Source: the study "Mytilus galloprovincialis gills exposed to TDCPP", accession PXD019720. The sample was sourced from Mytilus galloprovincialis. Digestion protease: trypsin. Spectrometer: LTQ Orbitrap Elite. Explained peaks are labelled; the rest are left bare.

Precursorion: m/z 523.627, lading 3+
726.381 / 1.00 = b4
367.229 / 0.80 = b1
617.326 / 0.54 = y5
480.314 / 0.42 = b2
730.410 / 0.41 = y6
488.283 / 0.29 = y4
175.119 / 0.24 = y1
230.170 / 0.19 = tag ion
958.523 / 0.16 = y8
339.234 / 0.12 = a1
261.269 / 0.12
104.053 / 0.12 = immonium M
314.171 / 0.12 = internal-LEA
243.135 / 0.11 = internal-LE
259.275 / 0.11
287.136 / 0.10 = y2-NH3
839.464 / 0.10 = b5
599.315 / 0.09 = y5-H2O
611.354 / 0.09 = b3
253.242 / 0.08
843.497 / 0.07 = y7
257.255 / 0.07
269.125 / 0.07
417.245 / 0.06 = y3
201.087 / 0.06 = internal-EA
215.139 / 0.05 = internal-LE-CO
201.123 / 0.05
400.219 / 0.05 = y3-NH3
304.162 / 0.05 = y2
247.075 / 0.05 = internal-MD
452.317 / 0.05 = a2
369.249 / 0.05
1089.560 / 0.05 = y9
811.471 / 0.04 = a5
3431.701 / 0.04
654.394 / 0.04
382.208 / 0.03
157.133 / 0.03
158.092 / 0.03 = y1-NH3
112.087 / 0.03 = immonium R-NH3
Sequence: (tmt)-HIMDILEALER, firm
PTMs: a TMT 6/10/11-plex tag on the N-terminus
Calculated monoisotopic mass: 1567.8595 Da
Explained intensity: 89%
Protein: Uncharacterized protein (MGAL_10B041017, A0A8B6F4A9)
Protein's organism: Mytilus galloprovincialis